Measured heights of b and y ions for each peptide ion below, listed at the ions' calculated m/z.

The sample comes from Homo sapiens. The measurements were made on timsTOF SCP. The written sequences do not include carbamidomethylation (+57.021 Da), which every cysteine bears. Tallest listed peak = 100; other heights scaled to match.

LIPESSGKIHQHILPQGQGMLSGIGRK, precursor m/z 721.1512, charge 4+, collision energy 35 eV
227.175, 60 "b2"
360.235, 32 "y3"
365.732, 44 "y7++"
431.252, 44 "y8++"
459.763, 45 "y9++"
473.319, 67 "y4"
530.341, 31 "y5"
617.373, 76 "y6"
664.359, 71 "b12++"
664.859, 100 "y13++"
684.356, 40 "b7"
721.401, 65 "y14++"
730.457, 50 "y7"
777.943, 59 "y15++"
861.497, 37 "y8"
918.519, 17 "y9"
1046.578, 16 "y10"
1328.710, 31 "y13"

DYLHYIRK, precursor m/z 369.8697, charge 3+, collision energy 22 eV
303.214, 81 "y2"
358.714, 97 "y5++"
415.256, 13 "y6++"
416.298, 32 "y3"
579.361, 90 "y4"
716.420, 100 "y5"

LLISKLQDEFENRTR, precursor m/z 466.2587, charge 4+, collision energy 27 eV
432.268, 36 "y3"
476.236, 55 "y7++"
533.749, 56 "y8++"
546.311, 55 "y4"
597.779, 59 "y9++"
654.321, 31 "y10++"
675.353, 45 "y5"
718.368, 100 "y11++"
761.884, 79 "y12++"
1066.491, 10 "y8"

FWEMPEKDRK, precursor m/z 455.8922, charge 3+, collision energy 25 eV
303.214, 34 "y2"
334.155, 53 "b2"
338.193, 39 "y5++"
386.719, 100 "y6++"
418.241, 30 "y3"
452.239, 64 "y7++"
463.198, 32 "b3"
516.761, 36 "y8++"
546.336, 30 "y4"
609.800, 33 "y9++"
675.378, 26 "y5"
772.431, 29 "y6"

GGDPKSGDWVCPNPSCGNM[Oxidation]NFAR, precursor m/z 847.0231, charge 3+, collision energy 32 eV
230.077, 34 "b3"
246.156, 42 "y2"
327.130, 42 "b4"
393.224, 39 "y3"
413.187, 45 "y7++"
455.225, 28 "b5"
500.230, 40 "b10++"
507.267, 54 "y4"
536.719, 35 "y9++"
580.245, 50 "b11++"
585.245, 37 "y10++"
599.278, 36 "b7"
628.772, 26 "b12++"
654.303, 34 "y5"
685.793, 35 "b13++"
690.793, 70 "y12++"
714.305, 35 "b8"
734.320, 56 "b14++"
770.808, 33 "y13++"
777.836, 36 "b15++"
825.367, 100 "y7"
857.851, 25 "b16++"
900.385, 36 "b9"
985.398, 32 "y8"
999.453, 34 "b10"
1072.430, 25 "y9"
1159.484, 23 "b11"
1169.483, 14 "y10"
1283.526, 21 "y11"
1370.579, 26 "b13"